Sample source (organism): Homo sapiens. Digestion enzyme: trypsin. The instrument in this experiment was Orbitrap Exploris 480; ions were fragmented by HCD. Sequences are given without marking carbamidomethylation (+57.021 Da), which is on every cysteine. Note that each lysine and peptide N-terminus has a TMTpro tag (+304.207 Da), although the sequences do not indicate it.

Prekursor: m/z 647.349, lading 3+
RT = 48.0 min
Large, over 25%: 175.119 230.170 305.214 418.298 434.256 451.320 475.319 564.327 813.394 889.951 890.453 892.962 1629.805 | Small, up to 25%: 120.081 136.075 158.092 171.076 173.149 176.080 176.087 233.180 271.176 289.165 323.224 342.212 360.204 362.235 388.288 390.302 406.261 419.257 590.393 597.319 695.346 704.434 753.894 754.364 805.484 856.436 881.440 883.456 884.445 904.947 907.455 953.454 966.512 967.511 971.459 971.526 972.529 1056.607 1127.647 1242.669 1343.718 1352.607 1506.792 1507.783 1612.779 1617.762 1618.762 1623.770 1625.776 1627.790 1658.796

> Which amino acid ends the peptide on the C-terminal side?
Residue: lysine (K).

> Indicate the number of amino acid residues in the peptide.
11 residues long.

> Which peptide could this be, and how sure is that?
{"EYTDASFTNRK": 0.99}

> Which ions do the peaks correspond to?
imm F (120.081) | imm Y (136.075) | tag ion (305.214) | a1 (406.261) | b1 (434.256) | y1 (451.320) | y7^2 (564.327) | y2-NH3 (590.393) | b2 (597.319) | y3-NH3 (704.434) | y10^2 (753.894) | y4-NH3 (805.484) | b4 (813.394) | b6-H2O (953.454) | b6 (971.459) | y6 (1056.607) | y7 (1127.647) | y8 (1242.669) | y9 (1343.718) | y10 (1506.792) | y10+i (1507.783)

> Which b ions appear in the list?
b1, b2, b4 and b6.

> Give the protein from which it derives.
Ceruloplasmin (CP, P00450), residues 427 to 437.

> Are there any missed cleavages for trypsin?
1 missed: after R10.

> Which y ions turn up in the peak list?
y1, y6, y7, y8, y9 and y10.